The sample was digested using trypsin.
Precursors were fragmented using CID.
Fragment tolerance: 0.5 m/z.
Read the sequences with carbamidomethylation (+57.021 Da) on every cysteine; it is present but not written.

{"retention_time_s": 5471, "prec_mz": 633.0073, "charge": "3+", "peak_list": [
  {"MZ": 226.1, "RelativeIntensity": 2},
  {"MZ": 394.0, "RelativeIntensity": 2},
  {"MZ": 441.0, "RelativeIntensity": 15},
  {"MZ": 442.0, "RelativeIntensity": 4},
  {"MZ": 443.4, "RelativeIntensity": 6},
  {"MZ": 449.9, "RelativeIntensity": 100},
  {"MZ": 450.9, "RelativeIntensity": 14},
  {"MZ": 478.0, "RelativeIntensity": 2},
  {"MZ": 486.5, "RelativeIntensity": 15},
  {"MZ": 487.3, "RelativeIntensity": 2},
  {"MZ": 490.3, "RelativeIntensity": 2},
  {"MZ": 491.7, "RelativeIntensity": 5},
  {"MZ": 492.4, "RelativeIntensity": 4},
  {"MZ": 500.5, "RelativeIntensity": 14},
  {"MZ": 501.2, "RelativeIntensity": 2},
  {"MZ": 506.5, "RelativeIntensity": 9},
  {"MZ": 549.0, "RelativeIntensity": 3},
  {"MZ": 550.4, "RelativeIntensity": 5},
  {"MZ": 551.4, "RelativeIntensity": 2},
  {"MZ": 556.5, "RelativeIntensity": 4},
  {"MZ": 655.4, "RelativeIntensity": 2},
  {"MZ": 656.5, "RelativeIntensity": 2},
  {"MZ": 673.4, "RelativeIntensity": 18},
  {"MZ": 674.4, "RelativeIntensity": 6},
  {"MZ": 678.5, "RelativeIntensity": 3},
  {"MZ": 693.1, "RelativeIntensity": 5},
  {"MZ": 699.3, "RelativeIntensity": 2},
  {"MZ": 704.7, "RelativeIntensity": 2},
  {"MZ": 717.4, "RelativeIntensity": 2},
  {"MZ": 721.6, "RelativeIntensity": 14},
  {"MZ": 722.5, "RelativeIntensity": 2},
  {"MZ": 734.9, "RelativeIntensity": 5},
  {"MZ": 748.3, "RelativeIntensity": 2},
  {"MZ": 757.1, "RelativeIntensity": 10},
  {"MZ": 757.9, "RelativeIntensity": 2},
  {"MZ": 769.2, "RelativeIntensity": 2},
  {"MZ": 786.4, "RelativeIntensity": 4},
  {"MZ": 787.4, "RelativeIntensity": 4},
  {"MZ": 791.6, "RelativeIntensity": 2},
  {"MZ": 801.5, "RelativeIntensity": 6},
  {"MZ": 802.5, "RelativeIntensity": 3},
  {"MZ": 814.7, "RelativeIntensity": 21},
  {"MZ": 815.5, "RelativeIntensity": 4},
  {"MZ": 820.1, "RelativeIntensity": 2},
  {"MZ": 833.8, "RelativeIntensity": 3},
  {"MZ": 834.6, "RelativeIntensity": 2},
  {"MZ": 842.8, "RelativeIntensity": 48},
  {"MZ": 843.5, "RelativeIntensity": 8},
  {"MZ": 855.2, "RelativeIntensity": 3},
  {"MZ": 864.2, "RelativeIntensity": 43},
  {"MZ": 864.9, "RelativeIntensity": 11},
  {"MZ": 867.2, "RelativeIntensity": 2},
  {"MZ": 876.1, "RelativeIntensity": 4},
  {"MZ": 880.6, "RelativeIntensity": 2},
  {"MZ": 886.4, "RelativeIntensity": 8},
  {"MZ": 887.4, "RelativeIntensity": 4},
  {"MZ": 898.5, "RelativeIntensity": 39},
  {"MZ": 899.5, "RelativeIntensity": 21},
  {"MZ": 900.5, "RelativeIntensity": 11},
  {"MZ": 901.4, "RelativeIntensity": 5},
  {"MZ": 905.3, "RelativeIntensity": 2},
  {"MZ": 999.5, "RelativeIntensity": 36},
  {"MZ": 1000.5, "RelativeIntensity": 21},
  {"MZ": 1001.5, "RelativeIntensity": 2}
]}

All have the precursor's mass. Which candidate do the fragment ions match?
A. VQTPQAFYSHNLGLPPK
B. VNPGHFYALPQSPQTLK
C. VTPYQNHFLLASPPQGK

B; VNPGHFYALPQSPQTLK.

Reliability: highly likely, 90%
Ion assignments: 441.0 is y8-H2O^2 | 449.9 is y8^2 | 500.5 is b9^2 | 506.5 is y9^2 | 549.0 is b10^2 | 655.4 is y6-H2O | 673.4 is y6 | 674.4 is y6 iso1 | 787.4 is a7 | 801.5 is y7 | 802.5 is y7 iso1 | 842.8 is y15^2 | 876.1 is b16^2 | 886.4 is b8 | 887.4 is b8 iso1 | 898.5 is y8 | 999.5 is b9 | 1000.5 is b9 iso1